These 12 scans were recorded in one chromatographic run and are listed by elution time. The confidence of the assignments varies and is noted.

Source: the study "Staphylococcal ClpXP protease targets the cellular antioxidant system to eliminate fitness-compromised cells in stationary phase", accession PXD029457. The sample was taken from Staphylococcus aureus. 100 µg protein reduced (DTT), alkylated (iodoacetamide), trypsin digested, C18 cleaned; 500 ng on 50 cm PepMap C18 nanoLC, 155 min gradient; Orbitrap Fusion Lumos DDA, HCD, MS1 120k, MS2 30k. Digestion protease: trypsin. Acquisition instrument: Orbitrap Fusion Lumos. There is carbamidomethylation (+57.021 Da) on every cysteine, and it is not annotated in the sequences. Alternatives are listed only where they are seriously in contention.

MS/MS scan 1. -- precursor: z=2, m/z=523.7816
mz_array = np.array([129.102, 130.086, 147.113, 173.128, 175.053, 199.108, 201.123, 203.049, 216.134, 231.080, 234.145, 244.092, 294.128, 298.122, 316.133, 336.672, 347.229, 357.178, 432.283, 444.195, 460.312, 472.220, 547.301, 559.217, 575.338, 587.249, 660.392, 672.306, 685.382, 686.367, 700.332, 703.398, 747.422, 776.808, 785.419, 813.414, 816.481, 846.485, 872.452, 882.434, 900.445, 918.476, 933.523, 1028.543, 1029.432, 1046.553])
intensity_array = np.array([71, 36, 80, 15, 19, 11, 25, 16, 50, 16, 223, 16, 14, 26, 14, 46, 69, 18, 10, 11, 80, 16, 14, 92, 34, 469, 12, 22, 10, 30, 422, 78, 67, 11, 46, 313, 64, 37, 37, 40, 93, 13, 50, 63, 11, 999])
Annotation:
parent: 1046.553
b5: 587.249
b6: 700.332
b7: 813.414
y2: 234.145
b8: 900.445
y4: 460.312
y1: 147.113
y6: 703.398
y1-H2O: 129.102
y3: 347.229
y7: 816.481
y2-H2O: 216.134
a7: 785.419
b8-H2O: 882.434
a8: 872.452
y1-NH3: 130.086
y5: 575.338
y6-NH3: 686.367
internal-LS: 201.123
internal-IQD: 357.178
internal-QD: 244.092
b4: 472.220
b2: 231.080
internal-LS-CO: 173.128
y6-H2O: 685.382
Proposed peptide: M(ox)T(-h2o)IQDILSK
Chance of being right: 90%
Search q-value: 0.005; Order not shown by the fragments: M1-T2

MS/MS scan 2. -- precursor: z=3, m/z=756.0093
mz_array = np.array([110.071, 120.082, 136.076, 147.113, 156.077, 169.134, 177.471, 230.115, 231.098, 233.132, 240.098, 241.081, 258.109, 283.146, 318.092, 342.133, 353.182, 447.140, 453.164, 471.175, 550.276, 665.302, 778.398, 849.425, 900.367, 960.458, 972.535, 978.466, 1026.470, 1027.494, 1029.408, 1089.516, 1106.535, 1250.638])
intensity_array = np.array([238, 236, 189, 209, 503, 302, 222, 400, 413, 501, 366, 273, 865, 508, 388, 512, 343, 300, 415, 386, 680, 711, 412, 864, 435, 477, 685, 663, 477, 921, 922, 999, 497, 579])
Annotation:
b9-H2O: 1029.408
b2: 258.109
y8: 849.425
y6: 665.302
y5: 550.276
y9: 978.466
b3-NH3: 342.133
y1: 156.077
y10: 1106.535
y9-H2O: 960.458
b8-H2O: 900.367
internal-ET: 231.098
a2: 230.115
internal-SDD: 318.092
b4-NH3: 471.175
b2-H2O: 240.098
internal-SDDE: 447.140
b2-NH3: 241.081
immonium H: 110.071
Proposed peptide: QETELSDDELQEAIDHSLGH
Chance of being right: 90%
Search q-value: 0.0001; Order not shown by the fragments: Q1-E2, T3-L10, A13-I14, H16-G19

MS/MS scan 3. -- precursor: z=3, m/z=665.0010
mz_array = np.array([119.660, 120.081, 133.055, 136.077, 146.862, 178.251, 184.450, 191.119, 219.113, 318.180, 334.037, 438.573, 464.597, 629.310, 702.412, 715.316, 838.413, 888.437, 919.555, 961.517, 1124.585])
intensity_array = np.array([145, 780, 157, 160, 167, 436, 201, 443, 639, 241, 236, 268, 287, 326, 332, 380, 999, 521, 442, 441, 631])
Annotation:
y14++: 838.413
immonium F: 120.081
b2: 219.113
y9: 1124.585
a2: 191.119
y8: 961.517
y6: 702.412
b3: 318.180
immonium Y: 136.077
Proposed peptide: FAVAIDDHYMQISDVIR
Chance of being right: 90%
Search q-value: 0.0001; Order not shown by the fragments: F1-A2, A4-H8, M10-Q11, I12-R17

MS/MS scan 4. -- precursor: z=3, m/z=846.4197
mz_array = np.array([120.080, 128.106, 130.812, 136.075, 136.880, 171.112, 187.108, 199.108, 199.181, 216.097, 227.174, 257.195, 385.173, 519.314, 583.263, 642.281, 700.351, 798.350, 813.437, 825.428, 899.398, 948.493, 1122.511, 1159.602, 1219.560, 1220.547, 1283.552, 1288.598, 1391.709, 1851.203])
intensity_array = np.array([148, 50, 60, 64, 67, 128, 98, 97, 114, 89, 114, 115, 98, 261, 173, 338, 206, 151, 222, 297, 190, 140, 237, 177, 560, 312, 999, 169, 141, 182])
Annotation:
y12: 1283.552
y12-CH4SO: 1219.560
y12++: 642.281
y11-CH4SO: 1122.511
b8: 813.437
b7: 700.351
y8: 899.398
y7: 798.350
internal-PTGE: 385.173
b2: 187.108
Proposed peptide: VSN(deam)GDLIIITAGVPTGETGTTNM(ox)MK
Chance of being right: 90%
Order not shown by the fragments: V1-S2, N3-I7, I9-V13, P14-E17, G19-K25

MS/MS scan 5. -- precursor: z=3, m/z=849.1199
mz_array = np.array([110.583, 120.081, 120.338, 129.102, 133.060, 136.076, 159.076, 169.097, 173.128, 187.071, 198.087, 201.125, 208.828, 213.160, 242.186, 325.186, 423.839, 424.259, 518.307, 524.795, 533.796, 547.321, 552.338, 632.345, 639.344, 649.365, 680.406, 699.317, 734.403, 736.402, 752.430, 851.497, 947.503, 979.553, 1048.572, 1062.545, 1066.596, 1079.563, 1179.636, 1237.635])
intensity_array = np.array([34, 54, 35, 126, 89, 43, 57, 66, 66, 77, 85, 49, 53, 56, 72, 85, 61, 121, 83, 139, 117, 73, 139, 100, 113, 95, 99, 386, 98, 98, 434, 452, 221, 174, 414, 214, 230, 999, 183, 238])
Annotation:
y11: 1079.563
b8: 851.497
b7: 752.430
b10-H2O: 1048.572
y7: 699.317
y13: 1237.635
b10: 1066.596
y11-NH3: 1062.545
b9: 979.553
b10-H2O++: 524.795
b10++: 533.796
b6: 639.344
y1: 133.060
internal-PNL: 325.186
internal-PALVH: 518.307
b2: 187.071
internal-IK: 242.186
internal-PA: 169.097
a2: 159.076
internal-LV: 213.160
immonium F: 120.081
Proposed peptide: DAIKPNLVQSIEGTPALVHGGPFAN
Chance of being right: 90%
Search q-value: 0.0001; Order not shown by the fragments: D1-A2, I3-N6, I11-E12, G13-T14, P15-V18, H19-A24

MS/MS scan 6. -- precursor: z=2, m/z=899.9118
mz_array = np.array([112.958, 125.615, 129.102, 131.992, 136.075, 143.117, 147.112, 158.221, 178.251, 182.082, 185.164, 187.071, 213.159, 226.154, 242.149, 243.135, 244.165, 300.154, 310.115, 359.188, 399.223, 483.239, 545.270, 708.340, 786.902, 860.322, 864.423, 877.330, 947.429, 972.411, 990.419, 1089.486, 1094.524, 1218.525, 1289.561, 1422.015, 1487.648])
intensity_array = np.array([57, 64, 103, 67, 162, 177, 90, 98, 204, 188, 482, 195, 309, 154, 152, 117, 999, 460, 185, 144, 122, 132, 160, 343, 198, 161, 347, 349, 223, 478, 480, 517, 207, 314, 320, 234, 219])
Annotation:
b10: 1089.486
b9: 990.419
b9-H2O: 972.411
internal-VEA: 300.154
b8: 877.330
b12: 1289.561
b11: 1218.525
y1: 182.082
b3: 310.115
immonium Y: 136.075
Proposed peptide: DGHYTTDSLVEALQSY
Chance of being right: 90%
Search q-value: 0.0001; Order not shown by the fragments: D1-H3, Y4-S8, L13-S15

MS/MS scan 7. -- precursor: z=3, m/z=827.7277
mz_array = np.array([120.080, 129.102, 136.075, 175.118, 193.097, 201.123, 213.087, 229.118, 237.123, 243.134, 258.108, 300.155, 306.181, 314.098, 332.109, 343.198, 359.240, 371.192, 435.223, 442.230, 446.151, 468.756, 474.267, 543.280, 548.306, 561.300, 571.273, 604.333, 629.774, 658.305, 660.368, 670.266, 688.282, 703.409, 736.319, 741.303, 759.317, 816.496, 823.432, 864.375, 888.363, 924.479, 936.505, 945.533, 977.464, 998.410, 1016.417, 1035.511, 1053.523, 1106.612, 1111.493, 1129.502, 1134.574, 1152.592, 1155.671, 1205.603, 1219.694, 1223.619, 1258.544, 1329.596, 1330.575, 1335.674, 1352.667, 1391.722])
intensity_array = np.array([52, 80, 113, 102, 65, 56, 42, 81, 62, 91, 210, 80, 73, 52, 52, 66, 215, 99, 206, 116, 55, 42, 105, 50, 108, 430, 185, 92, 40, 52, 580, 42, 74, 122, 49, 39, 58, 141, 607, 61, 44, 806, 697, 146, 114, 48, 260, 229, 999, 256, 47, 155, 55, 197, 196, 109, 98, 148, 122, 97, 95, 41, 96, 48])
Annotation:
y9: 1053.523
y8: 924.479
y7: 823.432
y6: 660.368
y5: 561.300
b10: 1016.417
y9-H2O: 1035.511
y3: 359.240
b3: 258.108
y10: 1152.592
b6: 571.273
b11: 1129.502
y11: 1223.619
b12: 1258.544
b5: 442.230
immonium Y: 136.075
y4: 474.267
y1: 175.118
b4: 371.192
y12: 1352.667
internal-LE: 243.134
internal-DL: 229.118
internal-ADL: 300.155
a4: 343.198
internal-DL-CO: 201.123
internal-SQDD: 446.151
y10-H2O: 1134.574
b7: 658.305
a6: 543.280
b10-H2O: 998.410
b11-H2O: 1111.493
Proposed peptide: AADLAESQDDLEAVETYVSDALR
Chance of being right: 99%
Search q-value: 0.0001; Order not shown by the fragments: A1-D3, Q8-D10, A21-L22

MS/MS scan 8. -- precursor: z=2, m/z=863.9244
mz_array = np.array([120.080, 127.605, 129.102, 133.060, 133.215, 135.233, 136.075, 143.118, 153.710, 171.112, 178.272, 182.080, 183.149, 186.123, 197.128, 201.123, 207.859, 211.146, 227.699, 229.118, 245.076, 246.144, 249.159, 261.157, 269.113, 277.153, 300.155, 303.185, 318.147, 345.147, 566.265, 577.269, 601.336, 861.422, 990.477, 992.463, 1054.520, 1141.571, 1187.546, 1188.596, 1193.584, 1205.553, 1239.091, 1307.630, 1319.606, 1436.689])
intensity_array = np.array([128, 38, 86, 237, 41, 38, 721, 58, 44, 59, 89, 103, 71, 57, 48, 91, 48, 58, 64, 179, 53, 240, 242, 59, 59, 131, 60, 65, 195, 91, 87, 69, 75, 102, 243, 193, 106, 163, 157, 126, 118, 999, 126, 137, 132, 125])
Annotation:
b12: 1205.553
immonium Y: 136.075
internal-LY-CO: 249.159
y2: 246.144
y1: 133.060
b3: 318.147
y2-NH3: 229.118
b12-H2O: 1187.546
internal-LY: 277.153
b8: 861.422
b6: 601.336
internal-GIE: 300.155
internal-GI: 171.112
internal-GI-CO: 143.118
Proposed peptide: M(ox)GILGIEMESAGLYLN
Chance of being right: 90%
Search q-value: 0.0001; Order not shown by the fragments: M1-I3, L4-I6, E7-M8, E9-G12, L13-Y14

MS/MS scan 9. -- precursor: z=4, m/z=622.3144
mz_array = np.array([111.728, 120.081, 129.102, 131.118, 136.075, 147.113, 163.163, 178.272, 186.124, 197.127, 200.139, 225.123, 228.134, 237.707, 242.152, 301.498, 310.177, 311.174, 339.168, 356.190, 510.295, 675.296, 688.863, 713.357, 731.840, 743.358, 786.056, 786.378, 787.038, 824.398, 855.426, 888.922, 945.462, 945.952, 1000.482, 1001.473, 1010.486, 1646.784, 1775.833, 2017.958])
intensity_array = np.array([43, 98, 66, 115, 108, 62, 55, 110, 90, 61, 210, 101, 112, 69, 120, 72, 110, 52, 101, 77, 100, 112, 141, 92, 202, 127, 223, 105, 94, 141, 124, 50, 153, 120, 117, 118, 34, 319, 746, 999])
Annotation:
y18: 2017.958
y16: 1775.833
y15: 1646.784
internal-NI-CO: 200.139
y13++: 731.840
b2: 242.152
y18-H2O++: 1000.482
internal-NI: 228.134
y12++: 675.296
y2: 310.177
immonium Y: 136.075
b3-NH3: 339.168
b2-NH3: 225.123
y4: 510.295
b3: 356.190
y1-H2O: 129.102
y1: 147.113
Proposed peptide: LQNIEIEAILSAALNESESLYK and a calcium ion in place of two protons (+37.947 Da), position not fixed by the fragments
Chance of being right: 40%
Alternatives: other (60%)

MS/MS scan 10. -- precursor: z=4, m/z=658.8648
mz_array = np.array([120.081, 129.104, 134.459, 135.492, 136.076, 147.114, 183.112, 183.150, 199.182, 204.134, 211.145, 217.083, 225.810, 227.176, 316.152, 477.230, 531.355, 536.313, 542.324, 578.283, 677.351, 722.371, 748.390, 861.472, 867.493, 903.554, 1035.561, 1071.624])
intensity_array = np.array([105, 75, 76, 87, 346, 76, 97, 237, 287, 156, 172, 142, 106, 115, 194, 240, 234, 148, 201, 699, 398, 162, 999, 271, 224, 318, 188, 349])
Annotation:
y8: 748.390
y6: 578.283
y7: 677.351
y11: 1071.624
immonium Y: 136.076
a2: 199.182
y9: 861.472
y5: 477.230
internal-PI-CO: 183.150
b8-H2O: 867.493
internal-PI: 211.145
y2: 204.134
y11++: 536.313
internal-SE: 217.083
b2: 227.176
y1: 147.114
y1-H2O: 129.104
Proposed peptide: ILTEVELSYLISEAPIIAVTGTN(deam)GK
Chance of being right: 85%
Alternatives: other (15%)
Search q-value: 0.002; Order not shown by the fragments: T3-A14, P15-I16, G21-N23

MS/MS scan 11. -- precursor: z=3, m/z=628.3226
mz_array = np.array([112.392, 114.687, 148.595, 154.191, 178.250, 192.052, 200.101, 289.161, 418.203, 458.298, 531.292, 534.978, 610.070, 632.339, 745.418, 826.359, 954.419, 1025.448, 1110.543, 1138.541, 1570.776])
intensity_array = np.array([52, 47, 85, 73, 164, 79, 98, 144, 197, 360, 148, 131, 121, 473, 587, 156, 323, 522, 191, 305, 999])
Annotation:
y13: 1570.776
y6: 745.418
b10: 1025.448
y5: 632.339
b9: 954.419
b11: 1138.541
y3: 418.203
a11: 1110.543
y4: 531.292
y2: 289.161
b3: 200.101
Proposed peptide: GAALDELFDAILTLENR plus a sodium ion in place of a proton (+21.982 Da), site not determined
Chance of being right: 90%

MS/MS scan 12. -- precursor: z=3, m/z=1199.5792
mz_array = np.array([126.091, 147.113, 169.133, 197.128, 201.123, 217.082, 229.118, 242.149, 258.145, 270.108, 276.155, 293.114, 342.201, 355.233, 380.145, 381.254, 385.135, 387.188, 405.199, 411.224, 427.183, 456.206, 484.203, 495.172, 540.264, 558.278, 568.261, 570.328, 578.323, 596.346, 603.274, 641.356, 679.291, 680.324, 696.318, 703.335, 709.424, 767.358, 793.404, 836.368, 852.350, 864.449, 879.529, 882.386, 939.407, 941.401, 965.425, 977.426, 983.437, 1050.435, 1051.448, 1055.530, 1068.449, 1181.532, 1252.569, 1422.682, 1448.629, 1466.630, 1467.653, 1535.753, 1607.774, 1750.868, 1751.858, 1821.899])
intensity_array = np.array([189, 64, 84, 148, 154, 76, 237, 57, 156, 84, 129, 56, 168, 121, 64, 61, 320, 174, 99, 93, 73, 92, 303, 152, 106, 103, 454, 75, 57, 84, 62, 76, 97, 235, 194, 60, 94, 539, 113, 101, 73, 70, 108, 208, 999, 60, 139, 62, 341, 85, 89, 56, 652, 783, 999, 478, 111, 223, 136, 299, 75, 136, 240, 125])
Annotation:
y8: 939.407
y11: 1252.569
y10: 1181.532
y9: 1068.449
y6: 767.358
y12: 1422.682
y4: 568.261
b8: 983.437
internal-PGDD: 385.135
internal-PGDDV: 484.203
y13: 1535.753
b2: 229.118
b13: 1466.630
y7: 882.386
y5: 696.318
immonium K(ac)-NH3: 126.091
y3-H2O: 387.188
b3: 342.201
y2-H2O: 258.145
a2: 201.123
internal-SEYD: 495.172
internal-VP: 197.128
b8-H2O: 965.425
y2: 276.155
y17: 1821.899
internal-ALK(ac): 355.233
b13-H2O: 1448.629
b5-H2O: 540.264
b5: 558.278
b7: 836.368
y3: 405.199
y5-NH3: 679.291
b4-H2O: 411.224
y9-H2O: 1050.435
internal-VP-CO: 169.133
internal-PGD: 270.108
internal-SE: 217.082
internal-DDVP: 427.183
y1: 147.113
internal-SEY: 380.145
b6-H2O: 703.335
internal-K(ac)A: 242.149
internal-EY: 293.114
Proposed peptide: DLLSEYDFPGDDVPVIAGSALK(ac)ALEGDAQYEEK
Chance of being right: 90%
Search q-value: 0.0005; Order not shown by the fragments: D1-L2, S4-E5, Y6-D7, P9-V13, P14-I16, A17-A20